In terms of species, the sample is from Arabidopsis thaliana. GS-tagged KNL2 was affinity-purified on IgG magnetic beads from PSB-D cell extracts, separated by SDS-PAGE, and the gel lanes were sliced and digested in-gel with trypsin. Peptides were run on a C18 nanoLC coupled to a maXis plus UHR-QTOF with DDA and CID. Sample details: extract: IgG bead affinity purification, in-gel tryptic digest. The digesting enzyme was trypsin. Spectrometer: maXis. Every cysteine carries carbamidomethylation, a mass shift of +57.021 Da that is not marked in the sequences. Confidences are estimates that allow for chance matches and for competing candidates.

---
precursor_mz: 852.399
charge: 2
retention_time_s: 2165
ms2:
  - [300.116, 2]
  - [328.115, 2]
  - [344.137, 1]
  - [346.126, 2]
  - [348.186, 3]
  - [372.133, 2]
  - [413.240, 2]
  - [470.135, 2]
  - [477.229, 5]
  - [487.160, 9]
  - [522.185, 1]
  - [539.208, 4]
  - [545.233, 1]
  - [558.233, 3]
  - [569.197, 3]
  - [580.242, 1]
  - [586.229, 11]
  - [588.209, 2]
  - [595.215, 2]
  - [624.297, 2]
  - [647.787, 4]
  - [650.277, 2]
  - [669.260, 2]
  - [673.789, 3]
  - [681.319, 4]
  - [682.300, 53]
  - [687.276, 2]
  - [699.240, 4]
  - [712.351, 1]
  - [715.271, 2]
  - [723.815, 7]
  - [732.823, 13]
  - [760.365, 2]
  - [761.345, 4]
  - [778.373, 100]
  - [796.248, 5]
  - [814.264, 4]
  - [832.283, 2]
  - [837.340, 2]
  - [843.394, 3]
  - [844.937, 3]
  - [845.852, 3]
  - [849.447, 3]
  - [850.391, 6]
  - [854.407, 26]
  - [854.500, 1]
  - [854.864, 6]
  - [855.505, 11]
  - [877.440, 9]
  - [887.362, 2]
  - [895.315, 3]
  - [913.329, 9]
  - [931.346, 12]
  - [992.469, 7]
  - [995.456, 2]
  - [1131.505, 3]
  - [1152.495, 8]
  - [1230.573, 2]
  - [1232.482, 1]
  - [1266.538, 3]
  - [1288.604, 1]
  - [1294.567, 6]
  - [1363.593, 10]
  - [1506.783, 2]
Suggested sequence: DSTIGVHEETMESLR [0.60]
Observed mass: 1702.783 Da
Interpreted peaks: precursor-H2O^2 843.394, y9 1131.505, y10 1230.573